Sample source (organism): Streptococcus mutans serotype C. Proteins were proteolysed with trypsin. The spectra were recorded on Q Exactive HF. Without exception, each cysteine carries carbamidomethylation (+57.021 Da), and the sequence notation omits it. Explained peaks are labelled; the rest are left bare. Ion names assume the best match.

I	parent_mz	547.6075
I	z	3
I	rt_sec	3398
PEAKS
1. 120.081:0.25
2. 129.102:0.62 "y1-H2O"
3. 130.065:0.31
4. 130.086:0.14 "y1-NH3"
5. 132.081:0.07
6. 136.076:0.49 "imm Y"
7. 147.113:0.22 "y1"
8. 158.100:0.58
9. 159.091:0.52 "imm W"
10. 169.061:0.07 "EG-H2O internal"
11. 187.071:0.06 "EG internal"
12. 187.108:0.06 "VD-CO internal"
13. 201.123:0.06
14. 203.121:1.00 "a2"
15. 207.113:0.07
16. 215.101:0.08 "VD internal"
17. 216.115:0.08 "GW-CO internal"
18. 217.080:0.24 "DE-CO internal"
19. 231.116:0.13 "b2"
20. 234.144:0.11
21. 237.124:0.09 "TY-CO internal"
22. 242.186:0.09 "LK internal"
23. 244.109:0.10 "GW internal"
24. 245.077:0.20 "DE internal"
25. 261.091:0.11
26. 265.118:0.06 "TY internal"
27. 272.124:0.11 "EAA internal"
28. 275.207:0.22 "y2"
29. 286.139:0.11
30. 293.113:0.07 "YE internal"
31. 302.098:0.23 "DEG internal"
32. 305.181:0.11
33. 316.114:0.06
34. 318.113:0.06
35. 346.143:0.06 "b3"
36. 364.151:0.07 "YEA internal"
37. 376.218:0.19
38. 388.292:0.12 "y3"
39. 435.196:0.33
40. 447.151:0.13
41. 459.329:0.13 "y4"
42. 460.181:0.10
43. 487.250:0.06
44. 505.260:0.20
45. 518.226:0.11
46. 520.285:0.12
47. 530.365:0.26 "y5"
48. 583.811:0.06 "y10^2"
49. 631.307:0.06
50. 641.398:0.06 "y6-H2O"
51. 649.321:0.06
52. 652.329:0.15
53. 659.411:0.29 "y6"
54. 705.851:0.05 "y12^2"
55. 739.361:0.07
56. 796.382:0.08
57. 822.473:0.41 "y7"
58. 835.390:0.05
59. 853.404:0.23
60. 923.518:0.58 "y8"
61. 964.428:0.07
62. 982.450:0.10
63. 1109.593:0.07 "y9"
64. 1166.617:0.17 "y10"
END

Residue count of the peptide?
A total of 14 residues.

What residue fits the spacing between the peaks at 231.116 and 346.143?
A difference of 115.027 is observed; it matches aspartate (D), residue mass 115.027.

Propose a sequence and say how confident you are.
MVDEGWTYEAALKK
Estimated confidence: 90%
Other contenders: -
Likely interfering peptide: MEGEVLEGGSFEAASK (3+, m/z 547.59): y2 (234.14) | b2 (261.09) | y3 (305.18) | b3 (318.11) | y4 (376.22) | b4 (447.15) | y5 (505.26) | y6 (652.33) | y7 (739.36) | y8 (796.38) | y9 (853.40) | y10 (982.45)